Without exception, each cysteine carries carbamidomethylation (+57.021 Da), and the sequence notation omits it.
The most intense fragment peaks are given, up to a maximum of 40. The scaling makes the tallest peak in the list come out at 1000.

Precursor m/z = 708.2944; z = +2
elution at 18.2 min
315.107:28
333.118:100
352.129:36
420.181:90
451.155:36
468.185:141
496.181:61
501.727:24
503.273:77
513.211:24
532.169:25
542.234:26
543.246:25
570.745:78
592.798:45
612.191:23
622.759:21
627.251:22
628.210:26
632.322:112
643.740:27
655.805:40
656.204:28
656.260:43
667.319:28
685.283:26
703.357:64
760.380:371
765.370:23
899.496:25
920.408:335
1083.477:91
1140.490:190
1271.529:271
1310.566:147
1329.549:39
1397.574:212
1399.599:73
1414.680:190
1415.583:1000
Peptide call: SGMGYCGAENIEK
Chance of being right: 99%
Mods: only the fixed ones
Elemental formula: C57H90N16O22S2
Calculated mass: 1414.5857 Da
Mass error: -8.1 ppm
Bonds covered: 8 of 12
Order not shown by the fragments: S1-G2, N10-K13
What each peak is:
315.107:28 (b4-H2O)
333.118:100 (b4)
352.129:36 (int MGY)
420.181:90 (none)
451.155:36 (none)
468.185:141 (a5)
496.181:61 (b5)
501.727:24 (none)
503.273:77 (y4)
513.211:24 (none)
532.169:25 (none)
542.234:26 (y9 2+)
543.246:25 (none)
570.745:78 (y10 2+)
592.798:45 (none)
612.191:23 (none)
622.759:21 (none)
627.251:22 (y11-H2O 2+)
628.210:26 (none)
632.322:112 (y5)
643.740:27 (none)
655.805:40 (none)
656.204:28 (b6)
656.260:43 (y12-NH3 2+)
667.319:28 (none)
685.283:26 (none)
703.357:64 (y6)
760.380:371 (y7)
765.370:23 (none)
899.496:25 (none)
920.408:335 (y8)
1083.477:91 (y9)
1140.490:190 (y10)
1271.529:271 (y11)
1310.566:147 (y12-H2O)
1329.549:39 (none)
1397.574:212 (none)
1399.599:73 (none)
1414.680:190 (none)
1415.583:1000 (p)

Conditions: The proteins had been digested by trypsin.